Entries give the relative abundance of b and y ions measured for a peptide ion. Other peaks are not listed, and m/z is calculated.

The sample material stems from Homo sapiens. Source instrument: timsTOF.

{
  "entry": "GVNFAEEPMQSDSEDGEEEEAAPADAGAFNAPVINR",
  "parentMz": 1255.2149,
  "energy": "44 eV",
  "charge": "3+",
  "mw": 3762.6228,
  "mz": [418.208,598.367,618.288,669.404,706.868,747.331,783.447,930.516,1001.553,1058.574,1103.483,1129.611],
  "intensity": [34,81,57,85,71,100,43,56,85,63,81,31],
  "annotation": ["b4","y5","b6","y6","y14++","b7","y7","y8","y9","y10","b10","y11"]
}

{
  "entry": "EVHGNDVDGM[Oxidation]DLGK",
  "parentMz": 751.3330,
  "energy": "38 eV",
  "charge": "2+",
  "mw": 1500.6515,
  "mz": [204.134,366.177,423.199,537.242,579.281,751.329,751.337,1298.532],
  "intensity": [18,15,2,14,20,100,23,10],
  "annotation": ["y2","b3","b4","b5","y5","y7","b7","b12"]
}

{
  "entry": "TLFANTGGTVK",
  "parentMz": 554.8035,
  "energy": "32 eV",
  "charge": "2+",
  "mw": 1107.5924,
  "mz": [215.139,404.250,433.245,461.272,547.287,562.320,676.362,747.400,762.378,894.468,1007.552],
  "intensity": [55,35,75,28,49,40,25,66,30,100,16],
  "annotation": ["b2","y4","b4","y5","b5","y6","y7","y8","b8","y9","y10"]
}

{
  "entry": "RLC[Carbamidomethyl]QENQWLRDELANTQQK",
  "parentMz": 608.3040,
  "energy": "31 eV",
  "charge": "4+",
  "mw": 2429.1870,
  "mz": [279.644,309.664,403.230,430.223,465.217,504.278,558.282,601.810,618.321,658.352,687.324,689.358,751.392,801.367,814.884,815.421,871.426,872.442,906.944,1202.612],
  "intensity": [84,100,40,33,46,58,20,44,58,60,70,39,51,21,52,62,33,34,53,31],
  "annotation": ["b4++","y5++","y3","b3","b7++","y4","b4","y10++","y5","y11++","b5","y6","y12++","b6","b12++","y13++","b13++","y14++","b14++","y10"]
}

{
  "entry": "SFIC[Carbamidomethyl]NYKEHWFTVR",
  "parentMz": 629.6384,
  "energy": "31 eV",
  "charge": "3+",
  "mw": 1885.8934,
  "mz": [375.235,522.303,633.325,690.346,708.383,770.362,826.904,845.442,900.438,913.424,974.484,1102.579,1265.643],
  "intensity": [23,61,49,61,100,99,87,28,64,27,38,5,7],
  "annotation": ["y3","y4","y9++","y10++","y5","y11++","y12++","y6","y13++","b7","y7","y8","y9"]
}

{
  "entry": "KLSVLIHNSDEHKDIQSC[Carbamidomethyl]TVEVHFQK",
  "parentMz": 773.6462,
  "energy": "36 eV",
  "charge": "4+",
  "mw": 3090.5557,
  "mz": [394.208,396.261,422.240,428.287,443.743,494.267,541.371,554.311,559.299,617.798,654.455,658.367,681.827,687.362,738.369,787.410,795.883,808.923,859.930,865.465,886.478,929.495,973.010,987.526,992.589,1094.010,1103.550,1107.616,1147.556,1151.032,1234.589],
  "intensity": [67,67,48,45,41,100,42,18,43,50,20,38,49,45,64,38,39,85,33,32,13,42,34,41,16,64,42,22,18,46,26],
  "annotation": ["y6++","b7++","y3","b4","y7++","y8++","b5","b10++","y4","y10++","b6","y5","y11++","b12++","y12++","y6","y13++","b14++","y14++","b15++","y7","b16++","b17++","y8","b9","y18++","b19++","b10","y9","y19++","y10"]
}

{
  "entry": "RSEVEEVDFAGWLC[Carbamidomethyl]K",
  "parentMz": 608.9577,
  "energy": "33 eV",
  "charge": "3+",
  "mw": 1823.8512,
  "mz": [307.143,373.183,420.228,472.251,601.294,606.307,663.328,703.323,730.337,734.365,829.405,881.434,944.432,996.461,1095.529,1162.537],
  "intensity": [58,47,44,41,70,23,58,36,79,100,36,16,38,24,39,5],
  "annotation": ["y2","b3","y3","b4","b5","y4","y5","b12++","b6","y6","b7","y7","b8","y8","y9","b10"]
}

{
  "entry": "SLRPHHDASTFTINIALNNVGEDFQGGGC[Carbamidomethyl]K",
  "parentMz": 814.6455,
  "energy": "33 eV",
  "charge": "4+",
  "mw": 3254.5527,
  "mz": [307.143,364.165,421.186,478.208,499.206,501.249,577.251,591.336,606.266,625.307,634.272,675.831,732.373,747.836,753.335,789.395,839.896,845.937,868.362,881.455,937.997,995.019,997.404,1052.040,1054.426,1101.574,1252.120,1267.537,1350.655,1381.580,1494.664],
  "intensity": [91,22,39,77,53,64,26,49,26,81,56,100,41,56,41,57,49,65,51,54,35,31,40,61,26,53,46,36,34,31,26],
  "annotation": ["y2","y3","y4","y5","y9++","b9++","y11++","b5","y6","b11++","y12++","b12++","b13++","y14++","y7","b14++","y16++","b15++","y8","b16++","b17++","b18++","y9","b19++","y10","b20++","b23++","y12","b12","y13","y14"]
}

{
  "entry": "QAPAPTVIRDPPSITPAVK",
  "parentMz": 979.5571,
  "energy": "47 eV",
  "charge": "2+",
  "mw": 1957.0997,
  "mz": [368.193,414.271,909.540,1049.574,1544.843],
  "intensity": [100,71,43,42,47],
  "annotation": ["b4","y4","y9","b10","b15"]
}

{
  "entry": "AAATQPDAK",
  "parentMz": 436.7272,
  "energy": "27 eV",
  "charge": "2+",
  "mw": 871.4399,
  "mz": [333.177,430.230,540.278,558.288,659.336,730.373,801.410],
  "intensity": [66,98,68,84,66,11,100],
  "annotation": ["y3","y4","b6","y5","y6","y7","y8"]
}

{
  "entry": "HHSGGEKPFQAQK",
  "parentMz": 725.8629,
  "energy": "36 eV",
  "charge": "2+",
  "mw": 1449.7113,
  "mz": [275.125,362.157,474.267,718.388,733.338,977.459,1105.517,1176.554,1176.601],
  "intensity": [100,53,46,45,8,40,21,64,64],
  "annotation": ["b2","b3","y4","y6","b7","b9","b10","b11","y11"]
}